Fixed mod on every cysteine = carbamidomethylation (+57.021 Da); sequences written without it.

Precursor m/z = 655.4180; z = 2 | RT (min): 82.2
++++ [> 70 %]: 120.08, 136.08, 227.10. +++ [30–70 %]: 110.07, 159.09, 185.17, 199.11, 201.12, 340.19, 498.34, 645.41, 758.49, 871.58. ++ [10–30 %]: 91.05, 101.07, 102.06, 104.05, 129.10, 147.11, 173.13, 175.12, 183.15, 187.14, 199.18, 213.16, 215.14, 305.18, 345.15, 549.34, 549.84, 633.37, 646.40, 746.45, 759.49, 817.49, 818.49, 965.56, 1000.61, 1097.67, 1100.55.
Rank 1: LVPEIIFPLLR
ID confidence: 99%
Modified residues: none; Chemical formula: C65H108N14O14; Calculated monoisotopic mass: 1308.8169 Da; Precursor error: +3.4 ppm; Explained intensity: 41%; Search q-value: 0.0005; Precursor neutral mass: 1308.821 Da
Interpreted peaks: 102.06 is imm E | 120.08 is imm F | 175.12 is y1 | 185.17 is a2 | 213.16 is b2 | 340.19 is internal PEI | 498.34 is y4 | 549.34 is y9++ | 549.84 is y9++ M+1 | 645.41 is y5 | 758.49 is y6 | 871.58 is y7 | 1000.61 is y8 | 1097.67 is y9

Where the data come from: The enzyme used for digestion was trypsin. Precursor fragmentation: HCD.